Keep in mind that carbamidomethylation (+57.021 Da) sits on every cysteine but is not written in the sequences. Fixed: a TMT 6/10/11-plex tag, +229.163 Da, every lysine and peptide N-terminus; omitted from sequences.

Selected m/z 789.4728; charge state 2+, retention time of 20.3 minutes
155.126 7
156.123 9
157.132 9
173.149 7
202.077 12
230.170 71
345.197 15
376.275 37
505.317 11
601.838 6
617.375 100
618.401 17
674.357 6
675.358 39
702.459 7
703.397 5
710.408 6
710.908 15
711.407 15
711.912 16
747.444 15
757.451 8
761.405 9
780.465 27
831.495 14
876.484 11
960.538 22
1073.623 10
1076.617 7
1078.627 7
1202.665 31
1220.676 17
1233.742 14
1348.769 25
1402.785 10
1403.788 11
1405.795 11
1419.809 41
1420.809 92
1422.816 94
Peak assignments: tag ion (230.170), b1 (345.197), y1 (376.275), y2 (505.317), b6 2+ (601.838), y6 2+ (617.375), y3 (618.401), b2 (702.459), y4 (747.444), parent-H2O 2+ (780.465), b3 (831.495), y5 (876.484), b4 (960.538), b5 (1073.623), b6 (1202.665), y6 (1233.742)
Candidate: DKEELEK
Confidence: secure, 99%
Modifications: only the fixed ones; Molecular formula: C61[13C]12H123N12[15N]3O22; Calculated monoisotopic mass: 1576.9281 Da; Matched intensity: 46%; Cleavages seen: 6 of 6; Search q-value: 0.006; Measured neutral mass: 1576.931 Da; Stretches of unproven order: none

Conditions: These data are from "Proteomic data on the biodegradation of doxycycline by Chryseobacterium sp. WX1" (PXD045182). The sample was obtained from Chryseobacterium sp. P567. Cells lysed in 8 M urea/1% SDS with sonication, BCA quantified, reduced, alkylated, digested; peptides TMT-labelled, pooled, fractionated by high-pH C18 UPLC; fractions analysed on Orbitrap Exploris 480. Sample conditions: strain: WX1; material: cells; time: 24 h; medium: doxycycline degradation medium. Peptides were produced with trypsin as the protease. Instrument: Orbitrap Exploris 480, HCD.